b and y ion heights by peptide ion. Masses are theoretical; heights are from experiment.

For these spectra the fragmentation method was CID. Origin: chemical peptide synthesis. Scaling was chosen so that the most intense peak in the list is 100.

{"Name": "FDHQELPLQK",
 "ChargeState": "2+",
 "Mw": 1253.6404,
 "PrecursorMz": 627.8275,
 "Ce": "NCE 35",
 "mz_values": [263.103,275.171,299.700,329.135,364.221,388.255,400.162,428.250,434.203,485.308,490.745,496.780,528.220,554.293,554.775,598.392,657.263,727.435,770.347,855.493,867.400,980.484,992.552,1107.579,1108.542],
 "intensity_values": [1,3,1,1,1,2,10,1,2,53,2,100,9,5,7,16,13,20,42,19,2,7,2,1,11],
 "ion": ["b2","y2","y5(2+)","b5(2+)","y6(2+)","y3","b3","y7(2+)","b7(2+)","y4","b8(2+)","y8(2+)","b4","y9(2+)","b9(2+)","y5","b5","y6","b6","y7","b7","b8","y8","y9","b9"]}

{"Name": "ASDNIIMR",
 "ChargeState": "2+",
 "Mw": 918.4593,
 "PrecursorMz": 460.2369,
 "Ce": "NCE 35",
 "mz_values": [159.076,175.119,274.103,306.159,323.689,381.202,388.146,419.243,424.718,501.230,532.328,614.314,646.370,745.355,761.397,848.429],
 "intensity_values": [7,13,2,37,1,5,7,100,8,40,11,15,13,14,39,3],
 "ion": ["b2","y1","b3","y2","y5(2+)","y6(2+)","b4","y3","y7(2+)","b5","y4","b6","y5","b7","y6","y7"]}

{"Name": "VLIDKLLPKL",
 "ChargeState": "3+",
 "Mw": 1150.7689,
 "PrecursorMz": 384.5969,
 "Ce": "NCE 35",
 "mz_values": [132.102,179.128,213.160,235.670,260.197,285.186,292.213,326.244,341.729,356.260,357.250,398.271,413.773,441.271,470.315,470.334,526.858,569.366,583.418,682.450,711.513,795.534,826.540,892.587],
 "intensity_values": [1,1,16,1,1,1,1,1,1,2,14,4,5,1,100,100,15,1,3,2,1,1,1,1],
 "ion": ["y1","y3(2+)","b2","y4(2+)","y2","b5(2+)","y5(2+)","b3","b6(2+)","y6(2+)","y3","b7(2+)","y7(2+)","b4","y8(2+)","y4","y9(2+)","b5","y5","b6","y6","b7","y7","b8"]}

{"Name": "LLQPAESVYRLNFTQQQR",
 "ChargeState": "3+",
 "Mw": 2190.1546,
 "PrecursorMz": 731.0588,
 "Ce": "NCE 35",
 "mz_values": [216.122,227.175,280.151,303.178,330.675,355.234,404.209,431.236,452.287,461.230,517.773,523.324,559.295,579.319,595.823,635.861,652.366,660.342,677.355,726.889,739.398,766.417,770.405,807.411,816.941,834.926,838.467,870.445,880.970,918.971,921.454,944.999,1001.530,1009.029,1034.538,1039.542,1157.631,1190.639,1270.715,1384.758,1539.803,1632.874],
 "intensity_values": [1,1,1,1,1,5,1,1,1,1,1,1,1,1,1,1,1,2,3,1,1,1,4,1,1,1,1,1,1,100,2,1,1,1,1,1,1,1,1,1,1,1],
 "ion": ["y3(2+)","b2","y4(2+)","y2","y5(2+)","b3","y6(2+)","y3","b4","y7(2+)","y8(2+)","b5","y4","b10(2+)","y9(2+)","b11(2+)","b6","y5","y10(2+)","y11(2+)","b7","b13(2+)","y12(2+)","y6","b14(2+)","y13(2+)","b8","y14(2+)","b15(2+)","y15(2+)","y7","b16(2+)","b9","b17(2+)","y8","y17(2+)","b10","y9","b11","b12","y12","b14"]}

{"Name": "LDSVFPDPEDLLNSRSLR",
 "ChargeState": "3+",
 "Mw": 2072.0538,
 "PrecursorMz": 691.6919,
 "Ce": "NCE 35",
 "mz_values": [229.118,266.172,288.203,316.150,375.235,415.219,423.251,479.793,531.336,537.307,562.287,601.828,650.354,659.340,707.868,732.411,756.394,774.367,845.495,849.920,871.420,879.463,893.436,949.978,958.579,980.492,1000.462,1073.606,1115.489,1202.649,1299.702,1341.657],
 "intensity_values": [2,1,1,3,1,2,1,1,1,1,6,1,9,1,1,1,100,1,1,1,1,9,1,1,1,3,1,1,1,1,1,1],
 "ion": ["b2","y4(2+)","y2","b3","y3","b4","y7(2+)","y8(2+)","y4","y9(2+)","b5","y10(2+)","y11(2+)","b6","y12(2+)","y6","y13(2+)","b7","y7","b15(2+)","b8","y15(2+)","b16(2+)","b17(2+)","y8","y17(2+)","b9","y9","b10","y10","y11","b12"]}